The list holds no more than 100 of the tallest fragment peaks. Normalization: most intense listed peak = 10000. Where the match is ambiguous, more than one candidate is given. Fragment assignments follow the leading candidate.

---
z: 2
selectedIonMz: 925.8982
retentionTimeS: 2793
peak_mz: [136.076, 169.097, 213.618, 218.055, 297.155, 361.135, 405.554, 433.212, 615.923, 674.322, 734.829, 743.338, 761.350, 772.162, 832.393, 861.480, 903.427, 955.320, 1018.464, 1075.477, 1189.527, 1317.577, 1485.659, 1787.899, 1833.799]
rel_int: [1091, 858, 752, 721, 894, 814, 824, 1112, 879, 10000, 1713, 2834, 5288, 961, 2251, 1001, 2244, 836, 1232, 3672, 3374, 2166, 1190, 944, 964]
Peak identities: y7 (674.32); y8 (761.35); y12 (1075.48); y13 (1189.53); y16 2+ (743.34); y9 (832.39); y10 (903.43); y14 (1317.58); y16-NH3 2+ (734.83); y11 (1018.46); y16 (1485.66); y4 (433.21); immonium Y (136.08); int(PAQ) (297.16); int(PA) (169.10)
Candidate peptides:
1) YSDPAQNGDAASPGSGSNR [very high, 99%]
Modifications: none
Calculated monoisotopic mass: 1849.7827 Da
Precursor mass error: -0.5 ppm

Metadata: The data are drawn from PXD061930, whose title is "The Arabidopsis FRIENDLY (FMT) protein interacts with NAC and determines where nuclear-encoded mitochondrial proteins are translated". Origin (species): Arabidopsis thaliana. The sample: material: seedlings; time: 8 days growth, 6 h biotin labelling; medium: liquid medium; extract: streptavidin-purified biotinylated proteins, on-bead trypsin digest. The peptides result from digestion with trypsin. Source instrument: Q Exactive Plus.